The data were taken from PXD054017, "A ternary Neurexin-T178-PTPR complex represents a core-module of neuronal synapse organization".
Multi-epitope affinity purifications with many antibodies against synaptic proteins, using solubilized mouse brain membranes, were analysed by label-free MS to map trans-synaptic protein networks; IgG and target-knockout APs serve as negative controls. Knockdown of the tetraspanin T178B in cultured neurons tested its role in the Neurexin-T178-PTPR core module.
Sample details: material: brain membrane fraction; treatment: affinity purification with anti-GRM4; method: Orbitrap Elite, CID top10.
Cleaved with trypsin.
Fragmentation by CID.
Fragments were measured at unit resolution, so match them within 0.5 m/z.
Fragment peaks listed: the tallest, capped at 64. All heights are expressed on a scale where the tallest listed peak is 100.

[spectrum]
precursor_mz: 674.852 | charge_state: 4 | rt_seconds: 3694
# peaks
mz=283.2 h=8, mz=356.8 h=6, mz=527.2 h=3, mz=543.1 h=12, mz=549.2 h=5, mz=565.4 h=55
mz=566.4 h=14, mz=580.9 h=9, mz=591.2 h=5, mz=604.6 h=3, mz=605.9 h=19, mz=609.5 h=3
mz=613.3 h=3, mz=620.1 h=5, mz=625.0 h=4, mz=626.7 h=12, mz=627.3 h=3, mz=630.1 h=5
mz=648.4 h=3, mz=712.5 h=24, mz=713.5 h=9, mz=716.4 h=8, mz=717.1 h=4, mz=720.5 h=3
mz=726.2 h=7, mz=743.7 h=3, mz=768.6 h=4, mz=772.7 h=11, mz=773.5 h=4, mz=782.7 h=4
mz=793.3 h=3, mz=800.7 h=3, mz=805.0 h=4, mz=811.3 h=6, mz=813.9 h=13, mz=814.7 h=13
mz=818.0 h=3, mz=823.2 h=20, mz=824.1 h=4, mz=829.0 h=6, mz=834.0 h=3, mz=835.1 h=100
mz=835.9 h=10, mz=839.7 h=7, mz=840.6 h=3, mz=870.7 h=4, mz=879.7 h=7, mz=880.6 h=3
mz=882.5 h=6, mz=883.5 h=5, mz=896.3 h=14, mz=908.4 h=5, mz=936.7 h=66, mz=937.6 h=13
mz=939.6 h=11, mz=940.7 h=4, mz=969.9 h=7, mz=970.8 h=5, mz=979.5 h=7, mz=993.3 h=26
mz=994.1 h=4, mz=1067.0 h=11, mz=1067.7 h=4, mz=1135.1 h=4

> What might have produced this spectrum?
GHPHMNSIRIDGDITLGGLFPVHGR (almost certain, 99%)

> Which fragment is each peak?
y5 at 565.4, y5 isotope at 566.4, b17+++ at 605.9, y6 at 712.5, y6 isotope at 713.5, b14++ at 772.7, b15-H2O++ at 813.9, b15++ at 823.2, y23+++ at 835.1, b16++ at 879.7, y8 at 882.5, b18++ at 936.7, y9 at 939.6, y9 isotope at 940.7, b19++ at 993.3, b20++ at 1067.0

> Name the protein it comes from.
Metabotropic glutamate receptor 4 (Grm4, Q68EF4, Mus musculus), residues 36 to 60; number of other genes with the same peptide: 1.

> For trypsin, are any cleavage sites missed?
Cleavage did not occur after R9; the total is 1.